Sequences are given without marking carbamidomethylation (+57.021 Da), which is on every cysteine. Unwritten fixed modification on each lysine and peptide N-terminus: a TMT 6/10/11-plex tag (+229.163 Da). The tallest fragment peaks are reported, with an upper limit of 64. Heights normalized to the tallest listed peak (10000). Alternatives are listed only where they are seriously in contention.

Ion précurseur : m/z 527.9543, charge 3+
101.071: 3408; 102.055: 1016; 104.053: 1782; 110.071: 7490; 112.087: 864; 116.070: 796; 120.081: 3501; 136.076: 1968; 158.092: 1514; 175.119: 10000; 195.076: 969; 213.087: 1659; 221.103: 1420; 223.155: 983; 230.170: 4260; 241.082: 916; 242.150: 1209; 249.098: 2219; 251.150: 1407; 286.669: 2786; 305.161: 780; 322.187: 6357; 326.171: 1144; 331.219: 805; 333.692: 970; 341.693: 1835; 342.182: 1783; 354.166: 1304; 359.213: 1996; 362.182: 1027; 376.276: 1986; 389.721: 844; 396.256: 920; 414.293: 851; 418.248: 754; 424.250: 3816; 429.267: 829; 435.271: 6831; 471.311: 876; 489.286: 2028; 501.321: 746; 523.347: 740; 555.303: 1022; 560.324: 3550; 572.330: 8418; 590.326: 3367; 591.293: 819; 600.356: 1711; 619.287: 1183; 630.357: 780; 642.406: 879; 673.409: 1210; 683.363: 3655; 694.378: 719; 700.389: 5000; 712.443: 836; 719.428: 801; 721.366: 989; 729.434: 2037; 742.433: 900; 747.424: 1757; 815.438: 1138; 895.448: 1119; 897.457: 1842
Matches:
1) TSAALSTMGSAISR, 99%
Chemical formula: C62[13C]4H117N18[15N]O23S
Error: +1.0 ppm
Matched intensity: 24%
Cleavages seen: 8 of 13
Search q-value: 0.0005
Protein's organism: Rattus norvegicus
Neutral mass: 1580.841 Da
Order not fixed by the main ion series: S6-T7, G9-S13
Fragment annotation:
m/z 104.053: imm M
m/z 112.087: imm R-NH3
m/z 158.092: y1-NH3
m/z 175.119: y1
m/z 230.170: tag ion
m/z 331.219: b1
m/z 418.248: b2
m/z 489.286: b3
m/z 560.324: b4
m/z 590.326: y6
m/z 673.409: b5
m/z 721.366: y7
m/z 742.433: b6-H2O

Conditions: Taxon: Rattus norvegicus. RIPA lysis, TCEP reduction, iodoacetamide alkylation, methanol/chloroform precipitation, trypsin/LysC digestion, TMT10plex labelling and pooling, TiO2 phosphopeptide enrichment; nano RP-LC MS/MS on an LTQ Orbitrap Elite with C18 PepMap columns. Digestion of the proteins employed trypsin. The mass spectrometer used for acquisition was LTQ Orbitrap Elite.